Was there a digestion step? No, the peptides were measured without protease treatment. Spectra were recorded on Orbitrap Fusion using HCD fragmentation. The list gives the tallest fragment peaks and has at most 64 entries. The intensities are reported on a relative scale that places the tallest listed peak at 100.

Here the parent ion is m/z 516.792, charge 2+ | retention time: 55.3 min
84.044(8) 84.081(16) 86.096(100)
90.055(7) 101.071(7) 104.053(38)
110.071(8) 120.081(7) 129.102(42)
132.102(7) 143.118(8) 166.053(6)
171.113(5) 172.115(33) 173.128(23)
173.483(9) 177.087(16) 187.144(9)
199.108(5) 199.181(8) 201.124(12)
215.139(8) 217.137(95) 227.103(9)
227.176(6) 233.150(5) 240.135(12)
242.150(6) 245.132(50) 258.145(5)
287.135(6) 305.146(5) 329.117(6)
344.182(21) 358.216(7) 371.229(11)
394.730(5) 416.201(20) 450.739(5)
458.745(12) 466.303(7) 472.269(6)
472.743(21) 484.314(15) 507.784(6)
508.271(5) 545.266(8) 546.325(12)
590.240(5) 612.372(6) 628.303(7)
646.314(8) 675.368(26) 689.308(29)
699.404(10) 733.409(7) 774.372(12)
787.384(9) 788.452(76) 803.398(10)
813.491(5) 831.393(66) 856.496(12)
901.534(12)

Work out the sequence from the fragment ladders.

Precursor at m/z 516.792 and 2+, hence neutral mass 1031.569 Da.

y ladder as read from the C-terminus, with water plus a proton (19.018) as the base:
y1 90.055: +71.037 = A
y2 177.087: +87.032 = S
y3 305.146: +128.059 = Q
y5 546.325: +241.179 = a gap, perhaps K + L/I
y6 675.368: +129.043 = E
y7 788.452: +113.084 = L/I
y8 901.534: +113.082 = L/I
Mass difference, last y ion to MH+: 131.04 = M

b-ion series, N-terminus onward, starting at 1.007 (a proton):
b2 245.132: +244.125 = a gap, perhaps F + P, or L/I + M
b3 358.216: +113.084 = L/I
b(n) 856.496: +498.280 = an unresolved gap
Going from the last b ion to the whole peptide (MH+ minus water): 158.07 = a gap, perhaps A + S, or G + T

Result: MLLE<241.179>QSA, incomplete where a mass is shown. Each L may be isoleucine.

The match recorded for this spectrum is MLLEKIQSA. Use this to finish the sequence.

- KI: calculated 241.179, observed 241.179
Whole peptide: calculated 1031.569 Da, measured 1031.569.

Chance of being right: 99%
Matched peaks:
- Imm-E-H2O, 84.044
- Imm-K-NH3, 84.081
- Imm-L/I, 86.096
- y1, 90.055
- Imm-Q, 101.071
- Imm-M, 104.053
- y2, 177.087
- internal LL-CO, 199.181
- a2, 217.137
- internal LL, 227.176
- internal EK-H2O, 240.135
- internal IQ, 242.150
- b2, 245.132
- internal EK, 258.145
- y3-H2O, 287.135
- y3, 305.146
- b3, 358.216
- internal LEK, 371.229
- y7^2+, 394.730
- b8^2+, 472.269
- internal LLEK, 484.314
- prec-H2O^2+, 507.784
- y5, 546.325
- y6, 675.368
- y7, 788.452
- b7, 856.496
- y8, 901.534